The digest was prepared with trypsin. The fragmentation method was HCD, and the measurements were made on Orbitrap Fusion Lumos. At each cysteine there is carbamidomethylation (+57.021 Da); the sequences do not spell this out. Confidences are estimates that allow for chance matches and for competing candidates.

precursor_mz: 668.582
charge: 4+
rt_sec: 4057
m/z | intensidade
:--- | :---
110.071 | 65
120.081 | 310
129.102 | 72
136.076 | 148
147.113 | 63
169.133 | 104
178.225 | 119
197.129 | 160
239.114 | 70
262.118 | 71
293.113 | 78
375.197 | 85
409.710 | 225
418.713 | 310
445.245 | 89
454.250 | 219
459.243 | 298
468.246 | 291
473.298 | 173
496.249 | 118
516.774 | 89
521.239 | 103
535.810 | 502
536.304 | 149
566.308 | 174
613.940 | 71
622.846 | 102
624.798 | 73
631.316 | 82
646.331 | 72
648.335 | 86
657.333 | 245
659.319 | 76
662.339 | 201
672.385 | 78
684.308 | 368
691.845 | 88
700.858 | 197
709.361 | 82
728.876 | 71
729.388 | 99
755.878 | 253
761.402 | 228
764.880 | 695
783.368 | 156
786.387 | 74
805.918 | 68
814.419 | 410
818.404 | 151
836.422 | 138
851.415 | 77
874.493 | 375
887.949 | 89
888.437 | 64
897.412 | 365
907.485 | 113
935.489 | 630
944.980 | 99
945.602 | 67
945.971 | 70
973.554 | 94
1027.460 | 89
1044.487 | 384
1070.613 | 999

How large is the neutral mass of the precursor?
With 1.00728 as the proton mass, (m/z − 1.00728) × 4 = 2670.299 Da.

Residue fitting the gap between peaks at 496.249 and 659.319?
The gap comes to 163.070. The residue that fits is tyrosine (Y), residue mass 163.063.

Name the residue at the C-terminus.
Lysine, written K.

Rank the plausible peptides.
1. HTSGIYSIRPSNSQVFNVYCDVK, probability 0.99

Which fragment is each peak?
764.88 → b14 2+
814.42 → b15 2+
1044.49 → y8
684.31 → y5
897.41 → y7
120.08 → imm F
755.88 → b14-H2O 2+
657.33 → b12 2+
700.86 → b13 2+
783.37 → y6
136.08 → imm Y
496.25 → b5
521.24 → y4
944.98 → b17 2+
887.95 → b16 2+
1027.46 → y8-NH3
691.85 → b13-H2O 2+
648.34 → b12-H2O 2+
659.32 → b6
129.10 → y1-H2O
239.11 → b2
110.07 → imm H
147.11 → y1
Likely co-fragmented peptide: HRWPATSVPVIVIEGESK, charge 3, m/z 669.04; its peaks: y6 662.34, y7 761.40, b7 836.42, y8 874.49, b8 935.49, y9 973.55, y10 1070.61